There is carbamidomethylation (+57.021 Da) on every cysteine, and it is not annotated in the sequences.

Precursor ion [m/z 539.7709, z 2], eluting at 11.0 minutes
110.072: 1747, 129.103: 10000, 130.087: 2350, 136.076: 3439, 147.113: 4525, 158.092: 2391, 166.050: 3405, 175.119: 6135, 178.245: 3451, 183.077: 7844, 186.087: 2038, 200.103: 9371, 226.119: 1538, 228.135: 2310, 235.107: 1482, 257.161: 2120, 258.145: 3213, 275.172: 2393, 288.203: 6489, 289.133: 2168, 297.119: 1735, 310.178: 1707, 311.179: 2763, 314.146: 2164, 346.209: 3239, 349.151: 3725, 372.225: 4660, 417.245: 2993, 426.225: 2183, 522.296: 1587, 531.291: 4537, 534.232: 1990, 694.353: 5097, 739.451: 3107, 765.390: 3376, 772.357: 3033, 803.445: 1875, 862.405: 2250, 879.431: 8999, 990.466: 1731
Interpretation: AQNAYNAAQK, probability 90%
PTMs: none; Chemical formula: C45H71N15O16; Calculated mass: 1077.5203 Da; Precursor mass error: +6.4 ppm; Explained intensity: 64%; Cleavages seen: 8 of 9; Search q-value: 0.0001; Precursor neutral mass: 1077.527 Da; Order not fixed by the main ion series: A1-Q2
Annotation:
y1-H2O: 129.10
y1-NH3: 130.09
immonium Y: 136.08
y1: 147.11
internal-NA-CO: 158.09
b2-NH3: 183.08
internal-NA: 186.09
b2: 200.10
internal-AY: 235.11
y2-H2O: 257.16
y2-NH3: 258.15
y2: 275.17
b3-NH3: 297.12
b3: 314.15
y3: 346.21
internal-NAY: 349.15
y4: 417.25
y5: 531.29
y6: 694.35
y7: 765.39
y8-NH3: 862.41
y8: 879.43
y9-NH3: 990.47

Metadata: Origin (species): Moorella thermoacetica ATCC 39073. Sample conditions: strain: ATCC 39073. Digestion of the proteins employed trypsin. The measurements used Orbitrap Fusion Lumos as the mass spectrometer and HCD for fragmentation.